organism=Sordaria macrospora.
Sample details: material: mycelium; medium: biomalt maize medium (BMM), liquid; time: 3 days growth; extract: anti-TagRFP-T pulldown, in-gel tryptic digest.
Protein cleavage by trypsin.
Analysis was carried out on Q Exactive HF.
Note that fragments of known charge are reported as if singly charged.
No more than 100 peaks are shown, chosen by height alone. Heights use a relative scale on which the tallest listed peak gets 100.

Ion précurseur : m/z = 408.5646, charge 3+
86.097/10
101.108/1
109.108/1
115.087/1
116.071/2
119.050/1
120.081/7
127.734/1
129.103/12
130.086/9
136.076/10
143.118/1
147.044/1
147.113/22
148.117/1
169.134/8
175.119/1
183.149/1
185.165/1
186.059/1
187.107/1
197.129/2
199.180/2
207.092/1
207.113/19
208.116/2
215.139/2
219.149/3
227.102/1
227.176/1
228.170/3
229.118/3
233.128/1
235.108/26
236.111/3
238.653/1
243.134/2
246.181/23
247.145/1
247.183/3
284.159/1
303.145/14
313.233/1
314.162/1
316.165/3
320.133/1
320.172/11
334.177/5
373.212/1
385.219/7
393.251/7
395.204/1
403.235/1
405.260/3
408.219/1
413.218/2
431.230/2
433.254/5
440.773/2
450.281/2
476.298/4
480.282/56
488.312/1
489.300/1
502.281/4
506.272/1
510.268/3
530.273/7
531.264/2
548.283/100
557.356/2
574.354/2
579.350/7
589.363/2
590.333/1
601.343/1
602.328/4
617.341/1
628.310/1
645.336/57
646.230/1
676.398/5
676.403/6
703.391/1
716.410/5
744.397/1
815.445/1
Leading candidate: YRLDPVSFVK
Reliability: firm, 99%
Runners-up: none
Chemical formula: C58H90N14O15; Theoretical neutral mass: 1222.6710 Da; Error: +0.8 ppm; Matched intensity: 87%; Bonds covered: 8 of 9; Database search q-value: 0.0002; Protein match: Mitochondrial outer membrane protein porin (SMACR_05582, A0A8S8ZFN7); Protein positions: 225-234; Precursor neutral mass: 1222.672 Da
Annotated peaks:
147.113 → y1
246.181 → y2
393.251 → y3
197.129 → y3^2+
480.282 → y4
579.350 → y5
676.403 → y6
320.172 → b2
433.254 → b3
548.283 → b4
645.336 → b5
744.397 → b6
129.103 → y1-H2O
130.086 → y1-NH3
228.170 → y2-H2O
303.145 → b2-NH3
530.273 → b4-H2O
628.310 → b5-NH3
405.260 → a3
617.341 → a5
716.410 → a6
187.107 → int(VS)
207.113 → int(SF-CO)
219.149 → int(FV-CO)
229.118 → int(LD)
235.108 → int(SF)
247.145 → int(FV)
284.159 → int(PVS)
316.165 → int(VSF-H2O)
334.177 → int(VSF)
385.219 → int(RLD)
431.230 → int(PVSF)
86.097 → imm L/I
101.108 → imm K
120.081 → imm F
136.076 → imm Y
148.117 → y1 iso1
208.116 → int(SF-CO) iso1
236.111 → int(SF) iso1
247.183 → y2 iso1